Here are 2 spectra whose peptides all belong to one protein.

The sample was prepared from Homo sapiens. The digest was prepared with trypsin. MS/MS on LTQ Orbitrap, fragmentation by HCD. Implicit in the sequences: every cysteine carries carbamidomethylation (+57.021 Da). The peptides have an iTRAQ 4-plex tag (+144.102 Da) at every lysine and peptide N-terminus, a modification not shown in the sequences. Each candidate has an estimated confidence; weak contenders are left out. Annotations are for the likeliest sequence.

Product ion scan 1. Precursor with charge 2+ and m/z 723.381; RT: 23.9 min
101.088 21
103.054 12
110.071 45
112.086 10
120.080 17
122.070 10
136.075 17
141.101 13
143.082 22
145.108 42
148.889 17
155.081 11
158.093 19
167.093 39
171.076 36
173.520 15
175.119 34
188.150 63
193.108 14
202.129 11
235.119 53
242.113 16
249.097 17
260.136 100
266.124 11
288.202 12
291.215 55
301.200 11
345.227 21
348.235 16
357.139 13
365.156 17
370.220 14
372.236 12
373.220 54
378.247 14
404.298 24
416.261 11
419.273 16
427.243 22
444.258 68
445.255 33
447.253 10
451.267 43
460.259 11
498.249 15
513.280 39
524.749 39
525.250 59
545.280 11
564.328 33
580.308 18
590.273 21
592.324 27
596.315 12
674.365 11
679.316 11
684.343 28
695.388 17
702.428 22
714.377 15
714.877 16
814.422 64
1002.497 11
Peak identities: 175.119 y(1), 451.267 y(3), 580.308 y(4), 814.422 y(6), 1002.497 y(8), 260.136 b(1), 373.220 b(2), 444.258 b(3), 498.249 b(8)^2, 158.093 y(1)-NH3, 513.280 b(4)-H2O, 345.227 a(2), 416.261 a(3), 714.377 p-H2O^2, 110.071 Imm-H, 112.086 Imm-R-NH3, 136.075 Imm-Y, 145.108 tag ion, 714.877 p-H2O^2+i
Proposed sequence: DIASTPHELYR 0.99

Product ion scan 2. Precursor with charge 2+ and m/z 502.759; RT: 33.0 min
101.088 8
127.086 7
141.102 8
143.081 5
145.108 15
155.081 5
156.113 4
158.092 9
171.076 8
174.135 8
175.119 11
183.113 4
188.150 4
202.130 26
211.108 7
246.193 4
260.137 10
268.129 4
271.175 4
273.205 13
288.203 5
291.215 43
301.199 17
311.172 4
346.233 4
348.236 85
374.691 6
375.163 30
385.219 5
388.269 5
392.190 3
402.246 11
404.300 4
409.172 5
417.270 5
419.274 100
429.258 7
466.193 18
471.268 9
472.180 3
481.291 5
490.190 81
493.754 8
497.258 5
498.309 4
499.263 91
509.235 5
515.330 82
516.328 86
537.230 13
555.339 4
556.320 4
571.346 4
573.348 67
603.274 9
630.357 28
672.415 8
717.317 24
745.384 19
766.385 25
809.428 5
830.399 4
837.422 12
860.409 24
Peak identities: 175.119 y(1), 288.203 y(2), 402.246 y(3), 515.330 y(4), 630.357 y(5), 745.384 y(6), 260.137 b(1), 375.163 b(2), 490.190 b(3), 603.274 b(4), 717.317 b(5), 830.399 b(6), 158.092 y(1)-NH3, 271.175 y(2)-NH3, 385.219 y(3)-NH3, 472.180 b(3)-H2O, 493.754 p-H2O^2, 145.108 tag ion
Proposed sequence: DDDLNLR 0.99

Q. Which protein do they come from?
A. Collagen alpha-2(VI) chain (COL6A2, P12110).

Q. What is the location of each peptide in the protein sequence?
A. DIASTPHELYR (203-213), DDDLNLR (739-745).

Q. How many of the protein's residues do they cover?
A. Coverage = 18/1019 residues = 2%.